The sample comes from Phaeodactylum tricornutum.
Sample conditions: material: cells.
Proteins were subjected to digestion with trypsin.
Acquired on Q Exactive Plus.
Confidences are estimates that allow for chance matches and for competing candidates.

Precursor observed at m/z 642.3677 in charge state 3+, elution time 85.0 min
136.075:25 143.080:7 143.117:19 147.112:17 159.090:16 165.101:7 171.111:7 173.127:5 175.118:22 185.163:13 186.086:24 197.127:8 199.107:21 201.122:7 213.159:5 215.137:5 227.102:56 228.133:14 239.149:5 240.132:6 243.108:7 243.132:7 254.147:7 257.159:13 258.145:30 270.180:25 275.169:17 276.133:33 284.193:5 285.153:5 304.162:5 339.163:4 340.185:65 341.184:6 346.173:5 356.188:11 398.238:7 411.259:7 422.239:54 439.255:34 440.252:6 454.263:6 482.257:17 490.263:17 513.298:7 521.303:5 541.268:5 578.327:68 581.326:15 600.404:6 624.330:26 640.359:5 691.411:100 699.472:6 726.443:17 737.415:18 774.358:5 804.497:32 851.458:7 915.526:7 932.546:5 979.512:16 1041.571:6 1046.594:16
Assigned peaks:
- b2+, 143.080
- y1+, 147.112
- b3+, 240.132
- y2-H2O+, 257.159
- y2-NH3+, 258.145
- int(LVG), 270.180
- y2+, 275.169
- int(ILG), 284.193
- int(VGQ), 285.153
- int(GVF), 304.162
- int(PEL), 340.185
- int(QLN), 356.188
- int(LVGQ), 398.238
- y3+, 422.239
- int(PELV), 439.255
- a5+, 454.263
- b5+, 482.257
- y4+, 521.303
- y5+, 578.327
- b6+, 581.326
- int(PELVGQ), 624.330
- y6+, 691.411
- y7+, 804.497
- y8-NH3+, 915.526
- y8+, 932.546
- y9+, 1046.594
Likeliest peptide: AAPELVGQLNQILGVFQK (very high, 99%)
Modifications: none
Chemical formula: C88H145N23O25
Theoretical neutral mass: 1924.0782 Da
Mass error: +1.6 ppm
Explained intensity: 57%
Bond coverage: 13 of 17
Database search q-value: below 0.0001
From protein: Importin N-terminal domain-containing protein (PHATRDRAFT_21667, B7G3I0)
Position in protein: 720-737
Organism: Phaeodactylum tricornutum
Order not fixed by the main ion series: E4-L5, G7-L9